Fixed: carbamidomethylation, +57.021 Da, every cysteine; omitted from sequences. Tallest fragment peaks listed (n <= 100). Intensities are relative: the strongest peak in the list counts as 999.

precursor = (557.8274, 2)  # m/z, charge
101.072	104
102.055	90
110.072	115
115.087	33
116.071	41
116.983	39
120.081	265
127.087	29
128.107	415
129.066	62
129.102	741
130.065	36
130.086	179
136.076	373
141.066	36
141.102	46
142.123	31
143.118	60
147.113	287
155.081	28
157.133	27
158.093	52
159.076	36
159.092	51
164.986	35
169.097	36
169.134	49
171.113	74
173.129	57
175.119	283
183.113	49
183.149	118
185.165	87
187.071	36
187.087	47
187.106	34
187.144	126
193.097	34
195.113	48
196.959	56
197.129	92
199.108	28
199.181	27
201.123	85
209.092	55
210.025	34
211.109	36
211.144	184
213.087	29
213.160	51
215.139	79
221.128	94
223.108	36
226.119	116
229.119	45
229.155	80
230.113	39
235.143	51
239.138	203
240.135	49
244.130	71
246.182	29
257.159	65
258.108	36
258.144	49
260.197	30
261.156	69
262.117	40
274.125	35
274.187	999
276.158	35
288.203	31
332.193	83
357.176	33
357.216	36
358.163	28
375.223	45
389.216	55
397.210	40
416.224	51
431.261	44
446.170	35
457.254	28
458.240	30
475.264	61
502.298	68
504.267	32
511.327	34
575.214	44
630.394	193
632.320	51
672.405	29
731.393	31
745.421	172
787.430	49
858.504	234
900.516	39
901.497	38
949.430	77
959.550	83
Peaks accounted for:
175.119	y1 +R
274.187	y2 +V
389.216	y3 +D
502.298	y4 +L
630.394	y5 +K
745.421	y6 +D
858.504	y7 +L
959.550	y8 +T
158.093	y1-NH3
257.159	y2-NH3
239.138	b2-H2O
128.107	a1
229.155	a2
357.216	int(LDK)
Hits:
1. (+42.01)-LTLDKLDVR, confident, 99%
Calculated mass: 1113.6394 Da
Matched intensity: 33%
Protein match: Phosphoglycerate kinase 2 (PGK2, P07205)
Species: Homo sapiens
Order not fixed by the main ion series: none

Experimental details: Organism(s): Homo sapiens. Recorded for this sample: material: ejaculated spermatozoa. Protease: trypsin. Dissociation method: HCD.